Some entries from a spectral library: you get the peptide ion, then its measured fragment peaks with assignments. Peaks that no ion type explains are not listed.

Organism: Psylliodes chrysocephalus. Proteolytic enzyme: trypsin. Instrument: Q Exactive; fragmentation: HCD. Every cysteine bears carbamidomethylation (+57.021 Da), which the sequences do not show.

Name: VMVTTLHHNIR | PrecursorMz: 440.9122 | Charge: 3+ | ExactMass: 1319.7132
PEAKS
[203.1214, 999] = a2
[545.8093, 568] = y9++
[496.2754, 528] = y8++
[539.3055, 375] = y4
[676.3638, 366] = y5
[231.1167, 325] = b2
[338.6852, 267] = y5++
[445.7506, 244] = y7++
[611.3300, 236] = y10++
[175.1191, 221] = y1
[110.0717, 204] = imm. H
[890.4927, 142] = y7
[991.5461, 125] = y8
[536.8027, 109] = y9-H2O++
[104.0534, 106] = imm. M
[402.2459, 100] = y3
[789.4492, 95] = y6
[395.2277, 88] = y6++
[487.2693, 64] = y8-H2O++
$$$$
Certainty: very strong, 99%

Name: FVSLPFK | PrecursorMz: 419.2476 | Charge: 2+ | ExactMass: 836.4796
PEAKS
[120.0809, 999] = imm. F
[219.1491, 755] = a2
[391.2339, 491] = y3
[86.0969, 315] = imm. L/I
[591.3502, 205] = y5
[129.1023, 202] = y1-H2O
[72.0814, 179] = imm. V
[247.1439, 98] = b2
[147.1126, 89] = y1
[70.0658, 84] = imm. P
[245.1280, 75] = int(PF)
[217.1335, 55] = int(PF-CO)
[294.1818, 47] = y2
[84.0812, 47] = imm. K-NH3
[130.0865, 42] = y1-NH3
[690.4200, 37] = y6
[201.1243, 23] = int(SL)
[373.2221, 19] = y3-H2O
[298.1763, 18] = int(SLP)
[504.3143, 18] = y4
[173.1283, 17] = int(SL-CO)
[334.1758, 10] = b3
$$$$
Certainty: very strong, 99%

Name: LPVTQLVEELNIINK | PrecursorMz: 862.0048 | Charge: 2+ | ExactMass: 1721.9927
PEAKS
[211.1443, 999] = b2
[261.1555, 985] = y2
[1071.6040, 861] = y9
[539.3197, 688] = b5
[972.5386, 655] = y8
[129.1026, 625] = y1-H2O
[1184.6909, 619] = y10
[1413.7924, 604] = y12
[374.2395, 584] = y3
[183.1495, 580] = a2
[147.1131, 472] = y1
[310.2120, 472] = b3
[805.4709, 430] = y14++
[652.4013, 380] = b6
[169.1333, 366] = int(PV-CO)
[298.1758, 349] = int(PVT)
[197.1285, 348] = int(PV)
[426.2332, 320] = int(PVTQ)
[228.1344, 314] = int(LN)
[1236.6805, 313] = b11
[411.2623, 297] = b4
[601.3737, 283] = y5
[244.1300, 275] = y2-NH3
[1312.7502, 273] = y11
[1009.5602, 253] = b9
[843.5063, 235] = y7
[130.0863, 227] = y1-NH3
[201.1233, 218] = int(VT)
[714.4479, 218] = y6
[1513.8518, 215] = y13 isotope
[343.1985, 204] = int(TQL)
[230.1136, 200] = int(TQ)
[1295.7137, 199] = y11-NH3
[1512.8392, 199] = y13
[280.1654, 192] = int(PVT-H2O)
[852.9941, 186] = prec-H2O++
[393.2480, 176] = b4-H2O
[229.1179, 175] = int(VE)
[341.2171, 173] = int(QLV)
$$$$
Certainty: very strong, 99%